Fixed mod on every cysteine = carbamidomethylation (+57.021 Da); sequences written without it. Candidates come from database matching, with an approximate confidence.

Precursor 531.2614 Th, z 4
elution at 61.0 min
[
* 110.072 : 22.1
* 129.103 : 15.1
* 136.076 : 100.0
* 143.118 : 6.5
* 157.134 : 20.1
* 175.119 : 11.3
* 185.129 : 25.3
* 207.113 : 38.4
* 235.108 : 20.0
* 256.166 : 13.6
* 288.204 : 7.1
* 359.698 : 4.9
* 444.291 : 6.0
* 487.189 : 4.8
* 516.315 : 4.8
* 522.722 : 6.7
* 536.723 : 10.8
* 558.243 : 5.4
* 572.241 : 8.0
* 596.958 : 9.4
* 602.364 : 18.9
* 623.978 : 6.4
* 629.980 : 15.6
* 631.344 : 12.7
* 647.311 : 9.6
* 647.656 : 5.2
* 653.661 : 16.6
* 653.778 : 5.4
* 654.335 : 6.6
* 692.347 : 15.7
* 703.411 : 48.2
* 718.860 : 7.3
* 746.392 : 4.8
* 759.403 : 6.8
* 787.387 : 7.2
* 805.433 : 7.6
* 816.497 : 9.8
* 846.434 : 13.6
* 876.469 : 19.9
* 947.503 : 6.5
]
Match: YAVNTHCHADHITGTGVLR
Confidence: 0.99
Other possibilities: none
Modifications: only the fixed ones
Cleavages seen: 11 of 18
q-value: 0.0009
Protein's organism: Mus musculus
Stretches of unproven order: N4-T5, C7-H11, G14-T15, G16-V17
Fragment assignments:
- immonium H, 110.072
- immonium Y, 136.076
- y1, 175.119
- a2, 207.113
- b2, 235.108
- y2, 288.204
- y4, 444.291
- y16+++, 596.958
- y6, 602.364
- y17+++, 629.980
- y18+++, 653.661
- b11++, 653.778
- y7, 703.411
- y13++, 718.860
- y14++, 787.387
- y8, 816.497

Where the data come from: Sample: Mus musculus. Sample conditions: genotype: wild type; health: healthy. Digestion of the proteins employed trypsin. Run on Q Exactive HF-X, fragmented with HCD.